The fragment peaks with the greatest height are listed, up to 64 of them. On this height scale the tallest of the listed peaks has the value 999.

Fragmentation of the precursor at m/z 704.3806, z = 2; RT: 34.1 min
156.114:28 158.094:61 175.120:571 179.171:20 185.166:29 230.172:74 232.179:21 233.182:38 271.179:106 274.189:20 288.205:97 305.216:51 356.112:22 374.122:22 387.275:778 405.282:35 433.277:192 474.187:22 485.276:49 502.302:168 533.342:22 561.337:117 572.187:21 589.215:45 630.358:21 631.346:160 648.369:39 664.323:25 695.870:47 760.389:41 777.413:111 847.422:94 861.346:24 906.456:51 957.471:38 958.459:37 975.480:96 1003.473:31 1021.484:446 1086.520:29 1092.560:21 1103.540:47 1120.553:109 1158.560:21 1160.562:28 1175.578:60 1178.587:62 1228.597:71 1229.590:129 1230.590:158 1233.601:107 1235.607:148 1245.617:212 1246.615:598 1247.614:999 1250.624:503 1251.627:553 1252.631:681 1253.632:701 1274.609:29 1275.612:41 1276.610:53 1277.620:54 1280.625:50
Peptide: [TMTpro]-QQSEEDVLR, probability 0.99
Modified residues: a TMTpro tag on the N-terminus
Theoretical neutral mass: 1406.7326 Da
Precursor mass error: +10.0 ppm
Matched intensity: 39%
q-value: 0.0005
Fragment assignments: [(158.09, "y1-NH3"), (175.12, "y1"), (271.18, "y2-NH3"), (288.21, "y2"), (305.22, "cleaved tag"), (356.11, "EED-H2O internal"), (374.12, "EED internal"), (387.28, "y3"), (405.28, "a1"), (433.28, "b1"), (474.19, "QSEE internal"), (485.28, "y4-NH3"), (502.30, "y4"), (533.34, "a2"), (561.34, "b2"), (630.36, "b3-H2O"), (631.35, "y5"), (648.37, "b3"), (695.87, "parent-NH3(2+)"), (760.39, "y6"), (777.41, "b4"), (847.42, "y7"), (906.46, "b5"), (957.47, "y8-H2O"), (958.46, "y8-NH3"), (975.48, "y8"), (1003.47, "b6-H2O"), (1021.48, "b6"), (1092.56, "a7"), (1120.55, "b7")]

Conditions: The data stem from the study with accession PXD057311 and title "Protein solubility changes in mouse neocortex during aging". The sample was prepared from Mus musculus. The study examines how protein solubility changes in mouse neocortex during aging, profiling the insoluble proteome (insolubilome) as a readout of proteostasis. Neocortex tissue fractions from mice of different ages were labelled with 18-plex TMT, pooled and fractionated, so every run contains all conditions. Sample conditions: run type: fraction series; material: neocortex; fraction: basic pH fraction 20. Proteins were subjected to digestion with trypsin. Precursors were fragmented using HCD; instrument: Orbitrap Exploris 480.